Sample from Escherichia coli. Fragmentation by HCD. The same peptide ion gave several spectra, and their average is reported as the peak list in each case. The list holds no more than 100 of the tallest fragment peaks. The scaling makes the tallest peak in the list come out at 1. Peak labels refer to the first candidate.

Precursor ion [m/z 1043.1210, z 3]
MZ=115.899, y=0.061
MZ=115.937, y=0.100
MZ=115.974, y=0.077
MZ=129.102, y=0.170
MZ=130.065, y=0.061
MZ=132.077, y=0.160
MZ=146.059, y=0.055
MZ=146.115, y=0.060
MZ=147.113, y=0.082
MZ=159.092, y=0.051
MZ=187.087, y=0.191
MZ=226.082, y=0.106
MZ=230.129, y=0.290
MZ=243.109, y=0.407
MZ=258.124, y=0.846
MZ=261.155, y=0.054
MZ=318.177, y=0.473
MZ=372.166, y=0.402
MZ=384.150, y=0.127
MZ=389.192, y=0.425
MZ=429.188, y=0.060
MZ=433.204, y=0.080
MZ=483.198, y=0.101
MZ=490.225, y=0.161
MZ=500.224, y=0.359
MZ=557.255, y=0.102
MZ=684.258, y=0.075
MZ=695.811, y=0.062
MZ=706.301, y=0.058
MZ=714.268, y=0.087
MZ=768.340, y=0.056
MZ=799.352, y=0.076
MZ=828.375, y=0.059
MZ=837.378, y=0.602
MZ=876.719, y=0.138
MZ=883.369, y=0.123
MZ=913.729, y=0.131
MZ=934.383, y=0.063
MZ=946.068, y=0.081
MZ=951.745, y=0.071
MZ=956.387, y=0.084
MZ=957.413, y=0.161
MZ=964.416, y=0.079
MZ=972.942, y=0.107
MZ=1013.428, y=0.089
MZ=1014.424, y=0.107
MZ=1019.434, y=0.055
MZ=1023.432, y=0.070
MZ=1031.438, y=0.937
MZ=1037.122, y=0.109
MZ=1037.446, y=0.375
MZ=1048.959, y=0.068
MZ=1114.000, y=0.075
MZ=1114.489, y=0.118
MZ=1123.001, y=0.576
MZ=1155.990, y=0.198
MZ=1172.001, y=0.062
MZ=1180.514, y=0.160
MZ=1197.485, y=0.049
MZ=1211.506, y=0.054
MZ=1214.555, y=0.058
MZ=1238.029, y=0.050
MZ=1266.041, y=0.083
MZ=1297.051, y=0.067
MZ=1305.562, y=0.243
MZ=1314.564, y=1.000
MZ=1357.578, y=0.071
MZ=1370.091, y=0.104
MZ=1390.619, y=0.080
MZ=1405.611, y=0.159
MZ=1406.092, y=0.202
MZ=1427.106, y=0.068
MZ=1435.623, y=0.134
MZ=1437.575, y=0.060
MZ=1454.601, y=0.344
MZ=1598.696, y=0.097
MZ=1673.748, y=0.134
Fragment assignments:
- y1+, 147.113
- y2+, 261.155
- y3+, 318.177
- y4+, 433.204
- y5+, 490.225
- y7+, 706.301
- y10+, 934.383
- y11+, 1031.438
- y15+, 1390.619
- y15++, 695.811
- y17+, 1673.748
- y17++, 837.378
- y19++, 972.942
- y22++, 1123.001
- y23++, 1180.514
- y25++, 1266.041
- y26++, 1314.564
- y28++, 1435.623
- y28+++, 957.413
- y29+++, 1019.434
- b2+, 258.124
- b3+, 372.166
- b4+, 500.224
- b7+, 768.340
- b8+, 883.369
- b13+, 1454.601
- b19++, 1048.959
- y1-H2O+, 129.102
- y11-H2O+, 1013.428
- y17-H2O++, 828.375
- y22-H2O++, 1114.000
- y22-NH3++, 1114.489
- y23-NH3++, 1172.001
- y26-H2O++, 1305.562
- y27-NH3++, 1370.091
- y28-NH3++, 1427.106
- b4-NH3+, 483.198
- b13-NH3+, 1437.575
- a2+, 230.129
- prec-H2O+++, 1037.122
- prec-NH3+++, 1037.446
- internal-NQ, 243.109
- internal-PGNN(+0.98), 384.150
- internal-WNQ, 429.188
- imm(W), 159.092
- y11-H2O+ iso1, 1014.424
Match: AWNQPGNN(+0.98)GQDRDPWGSSKPGGNSEGN(+0.98)GNK
Confidence in the match: 99%
Modified residues: deamidation on N8 and deamidation on N27 | Monoisotopic mass: 3126.3412 Da | Share of listed intensity explained: 75% | Protein: Modulator of FtsH protease HflK (hflK, P0ABC7) | Protein's organism: Escherichia coli | Stretches of unproven order: G6-N7, G9-D11, R12-D13, P14-W15, G16-K19, G21-N23, S24-E25